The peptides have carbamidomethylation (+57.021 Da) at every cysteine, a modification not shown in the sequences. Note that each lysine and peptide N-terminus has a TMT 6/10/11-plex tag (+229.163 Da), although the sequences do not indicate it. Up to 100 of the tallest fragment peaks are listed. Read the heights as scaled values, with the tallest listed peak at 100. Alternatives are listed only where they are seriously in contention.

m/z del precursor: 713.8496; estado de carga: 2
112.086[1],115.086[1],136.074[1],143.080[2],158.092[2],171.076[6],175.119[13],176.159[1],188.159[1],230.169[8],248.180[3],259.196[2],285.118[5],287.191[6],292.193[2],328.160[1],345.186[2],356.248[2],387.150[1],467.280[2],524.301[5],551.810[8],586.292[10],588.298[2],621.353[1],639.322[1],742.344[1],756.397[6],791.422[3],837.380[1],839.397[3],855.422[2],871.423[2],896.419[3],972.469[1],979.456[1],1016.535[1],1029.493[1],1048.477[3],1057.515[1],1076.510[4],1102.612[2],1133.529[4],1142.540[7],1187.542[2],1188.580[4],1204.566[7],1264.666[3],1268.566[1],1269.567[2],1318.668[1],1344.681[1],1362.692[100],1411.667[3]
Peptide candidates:
1) GPM(ox)GPP(ox)GPQGDR [outside chance]
Precursor neutral mass: 1425.685 Da
Interpreted peaks:
y1	175.119
tag ion	230.169
b1	287.191
b4-CH4SO	524.301
y11-CH4SO	1076.510
b11-CH4SO	1188.580
y9	896.419
y8	839.397
b7-CH4SO	791.422
b4	588.298
a1	259.196
a2	356.248
b3-CH4SO	467.280
y1-NH3	158.092
b7	855.422
b9-CH4SO	1016.535
imm(R-NH3)	112.086
y7	742.344
b5-CH4SO	621.353
y10-CH4SO	979.456

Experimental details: Sample: Nematostella vectensis. Protein cleavage by trypsin. The measurements were made on Q Exactive.